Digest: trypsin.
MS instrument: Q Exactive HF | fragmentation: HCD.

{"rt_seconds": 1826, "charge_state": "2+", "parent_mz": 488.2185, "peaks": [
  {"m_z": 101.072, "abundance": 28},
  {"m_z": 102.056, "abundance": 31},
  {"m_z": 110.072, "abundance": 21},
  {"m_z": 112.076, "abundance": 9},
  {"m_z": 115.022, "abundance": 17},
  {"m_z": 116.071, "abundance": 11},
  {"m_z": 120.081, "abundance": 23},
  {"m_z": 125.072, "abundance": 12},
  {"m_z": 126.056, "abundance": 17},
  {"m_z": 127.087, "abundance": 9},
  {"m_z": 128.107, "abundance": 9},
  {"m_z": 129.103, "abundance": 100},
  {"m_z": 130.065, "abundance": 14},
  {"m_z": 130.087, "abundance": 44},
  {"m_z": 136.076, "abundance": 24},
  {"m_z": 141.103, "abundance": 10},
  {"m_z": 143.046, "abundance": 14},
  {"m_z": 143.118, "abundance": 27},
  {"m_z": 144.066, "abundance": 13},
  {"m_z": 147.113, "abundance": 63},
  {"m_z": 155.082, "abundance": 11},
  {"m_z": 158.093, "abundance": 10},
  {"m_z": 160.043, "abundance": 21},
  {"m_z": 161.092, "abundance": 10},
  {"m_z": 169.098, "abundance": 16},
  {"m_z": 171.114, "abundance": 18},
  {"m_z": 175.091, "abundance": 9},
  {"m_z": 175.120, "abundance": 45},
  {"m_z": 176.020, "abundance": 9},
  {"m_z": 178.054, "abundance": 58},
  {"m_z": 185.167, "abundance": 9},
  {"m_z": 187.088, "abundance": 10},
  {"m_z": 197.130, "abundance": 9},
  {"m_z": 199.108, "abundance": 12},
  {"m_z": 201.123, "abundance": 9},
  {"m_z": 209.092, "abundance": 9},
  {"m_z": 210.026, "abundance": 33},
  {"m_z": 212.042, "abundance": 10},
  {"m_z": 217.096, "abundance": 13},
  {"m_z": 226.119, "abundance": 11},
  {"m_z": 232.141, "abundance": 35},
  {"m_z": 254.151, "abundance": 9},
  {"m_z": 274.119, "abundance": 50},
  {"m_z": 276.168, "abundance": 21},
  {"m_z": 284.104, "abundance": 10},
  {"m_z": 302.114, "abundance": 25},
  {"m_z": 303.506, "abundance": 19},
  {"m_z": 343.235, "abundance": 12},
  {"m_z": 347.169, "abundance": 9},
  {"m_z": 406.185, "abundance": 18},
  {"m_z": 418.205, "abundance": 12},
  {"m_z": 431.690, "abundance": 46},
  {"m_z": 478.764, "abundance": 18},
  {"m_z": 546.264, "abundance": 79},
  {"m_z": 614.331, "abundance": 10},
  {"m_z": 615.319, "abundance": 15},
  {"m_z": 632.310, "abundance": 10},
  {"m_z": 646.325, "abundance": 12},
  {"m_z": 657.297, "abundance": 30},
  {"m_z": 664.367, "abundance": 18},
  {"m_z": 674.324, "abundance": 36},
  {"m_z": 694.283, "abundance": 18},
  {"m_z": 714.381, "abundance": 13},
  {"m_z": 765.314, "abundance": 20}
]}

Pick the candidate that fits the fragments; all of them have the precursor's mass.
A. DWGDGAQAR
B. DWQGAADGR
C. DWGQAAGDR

It's B: DWQGAADGR. b and y ion matches: 3 for A, 7 for B and 5 for C.

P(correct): 99%
Marked peaks: 101.07 -> immonium Q, 158.09 -> y1-NH3, 175.12 -> y1, 232.14 -> y2, 274.12 -> a2, 284.10 -> b2-H2O, 302.11 -> b2, 347.17 -> y3, 418.21 -> y4, 546.26 -> y6, 657.30 -> y7-NH3, 674.32 -> y7